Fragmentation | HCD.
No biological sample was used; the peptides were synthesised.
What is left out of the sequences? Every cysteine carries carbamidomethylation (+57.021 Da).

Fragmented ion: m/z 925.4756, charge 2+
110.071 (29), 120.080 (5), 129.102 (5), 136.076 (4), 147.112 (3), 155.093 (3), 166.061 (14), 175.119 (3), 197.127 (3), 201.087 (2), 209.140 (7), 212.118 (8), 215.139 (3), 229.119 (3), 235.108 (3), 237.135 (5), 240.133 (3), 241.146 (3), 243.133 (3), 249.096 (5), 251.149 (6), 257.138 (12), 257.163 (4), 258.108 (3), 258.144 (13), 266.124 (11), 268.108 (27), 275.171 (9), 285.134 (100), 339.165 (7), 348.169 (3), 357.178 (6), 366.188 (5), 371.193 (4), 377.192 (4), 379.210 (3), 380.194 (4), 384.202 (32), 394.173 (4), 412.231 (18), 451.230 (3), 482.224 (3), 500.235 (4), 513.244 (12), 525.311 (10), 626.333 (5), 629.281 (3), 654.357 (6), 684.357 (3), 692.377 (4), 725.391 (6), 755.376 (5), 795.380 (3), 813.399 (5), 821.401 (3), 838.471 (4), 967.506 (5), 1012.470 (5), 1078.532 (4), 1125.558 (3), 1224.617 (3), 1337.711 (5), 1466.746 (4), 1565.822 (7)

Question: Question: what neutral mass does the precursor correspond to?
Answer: That works out to 1848.937 Da: (m/z − 1.00728) × 2.

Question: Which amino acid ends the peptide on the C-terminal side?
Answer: Lysine (K)

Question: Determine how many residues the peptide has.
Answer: A total of 15 residues.

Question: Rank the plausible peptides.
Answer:
* FHVELEQELAELHQK (confident, 99%)

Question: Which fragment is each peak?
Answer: b(2) = 285.134; b(3) = 384.202; H immonium = 110.071; y(3) = 412.231; y(2)-NH3 = 258.144; b(4) = 513.244; a(2) = 257.138; int(HQ) = 266.124; y(4) = 525.311; y(2) = 275.171; int(HV-CO) = 209.140; y(13) = 1565.822; y(5) = 654.357; y(6) = 725.391; int(LH) = 251.149; y(8) = 967.506; y(11) = 1337.711; int(HV) = 237.135; b(5) = 626.333; F immonium = 120.080; b(3)-H2O = 366.188; b(6) = 755.376; y(1)-H2O = 129.102; b(8) = 1012.470; int(ELEQ) = 500.235; y(12) = 1466.746; int(LEQ) = 371.193; int(ELH) = 380.194; y(7) = 838.471; y(1) = 147.112; int(EL) = 243.133; int(EL-CO) = 215.139; b(9) = 1125.558; int(LHQ) = 379.210; int(EQ) = 258.108; y(10) = 1224.617; int(VE) = 229.119; int(AELH) = 451.230; int(AE) = 201.087

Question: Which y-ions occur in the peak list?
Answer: y1, y2, y3, y4, y5, y6, y7, y8, y10, y11, y12 and y13.

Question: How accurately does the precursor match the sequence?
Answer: The error is -0.2 ppm, given a calculated m/z of 925.4758.

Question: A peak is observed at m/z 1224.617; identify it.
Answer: For m/z 1224.617, the assignment is y(10): the last 10 residues (EQELAELHQK), charge 1+.